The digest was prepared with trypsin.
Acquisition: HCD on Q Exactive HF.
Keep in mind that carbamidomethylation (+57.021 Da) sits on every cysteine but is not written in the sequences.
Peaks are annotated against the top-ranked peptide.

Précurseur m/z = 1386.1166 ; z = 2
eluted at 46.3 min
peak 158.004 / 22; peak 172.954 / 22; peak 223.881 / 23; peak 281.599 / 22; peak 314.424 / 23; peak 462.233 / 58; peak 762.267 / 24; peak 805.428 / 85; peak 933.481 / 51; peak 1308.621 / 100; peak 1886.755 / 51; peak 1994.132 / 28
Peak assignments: [(462.233, "y4"), (805.428, "y7"), (933.481, "y8"), (1308.621, "y11"), (1886.755, "y16")]
Best candidate: TDANAADLLTSDCDPYDQPFVTGER (prob. 0.60)
Observed mass: 2770.219 Da